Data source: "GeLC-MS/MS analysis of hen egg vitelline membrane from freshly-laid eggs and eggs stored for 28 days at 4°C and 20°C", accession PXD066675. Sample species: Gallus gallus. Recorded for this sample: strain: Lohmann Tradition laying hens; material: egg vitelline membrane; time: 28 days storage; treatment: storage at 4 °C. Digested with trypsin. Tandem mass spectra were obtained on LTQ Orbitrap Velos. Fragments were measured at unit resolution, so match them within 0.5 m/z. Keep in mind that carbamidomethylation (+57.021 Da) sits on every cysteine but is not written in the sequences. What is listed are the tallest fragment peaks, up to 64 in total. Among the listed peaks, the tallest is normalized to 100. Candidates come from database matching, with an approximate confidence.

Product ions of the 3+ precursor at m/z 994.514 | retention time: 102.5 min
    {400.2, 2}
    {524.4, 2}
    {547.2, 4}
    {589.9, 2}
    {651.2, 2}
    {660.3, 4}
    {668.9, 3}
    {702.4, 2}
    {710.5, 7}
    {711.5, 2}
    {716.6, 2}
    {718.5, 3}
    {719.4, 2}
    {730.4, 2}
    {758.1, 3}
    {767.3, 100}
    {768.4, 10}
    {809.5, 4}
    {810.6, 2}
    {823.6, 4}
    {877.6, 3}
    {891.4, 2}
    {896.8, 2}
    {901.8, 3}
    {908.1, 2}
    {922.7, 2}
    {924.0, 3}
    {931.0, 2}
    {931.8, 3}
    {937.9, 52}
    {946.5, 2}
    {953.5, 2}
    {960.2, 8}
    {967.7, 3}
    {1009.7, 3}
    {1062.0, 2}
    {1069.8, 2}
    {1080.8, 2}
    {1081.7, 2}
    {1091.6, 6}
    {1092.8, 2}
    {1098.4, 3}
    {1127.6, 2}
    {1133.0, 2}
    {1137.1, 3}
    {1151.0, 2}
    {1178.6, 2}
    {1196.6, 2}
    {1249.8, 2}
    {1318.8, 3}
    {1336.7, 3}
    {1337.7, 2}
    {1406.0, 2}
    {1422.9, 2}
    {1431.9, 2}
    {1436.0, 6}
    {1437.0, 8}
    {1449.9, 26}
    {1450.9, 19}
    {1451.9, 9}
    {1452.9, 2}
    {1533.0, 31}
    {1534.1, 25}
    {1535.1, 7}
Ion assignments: 400.2: y3 | 589.9: b10++ | 668.9: b12++ | 710.5: y5 | 711.5: y5 13C | 716.6: b13-H2O++ | 718.5: y12++ | 767.3: y13++ | 809.5: y6 | 810.6: y6 13C | 823.6: y14++ | 877.6: b7 | 1009.7: y8 | 1080.8: y9 | 1091.6: b9 | 1092.8: b9 13C | 1178.6: b10 | 1318.8: b12-H2O | 1336.7: b12 | 1337.7: b12 13C | 1436.0: y12 | 1449.9: b13 | 1450.9: b13 13C | 1533.0: y13 | 1534.1: y13 13C
Best hit: SRVQCVFDVSGTLPPEEASLVYFPKR
Certainty: 99%
Next best: none close
Modifications: only the fixed ones
Chemical formula: C134H209N35O40S
Calculated mass: 2980.5117 Da
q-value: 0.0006
Protein match: Olfactomedin-like protein 3 (OLFML3, Q25C36)
Observed mass: 2980.520 Da
Residues whose order the peaks leave open: S1-F7, D8-V9, G11-T12, P15-E17, S19-L20, Y22-F23, P24-R26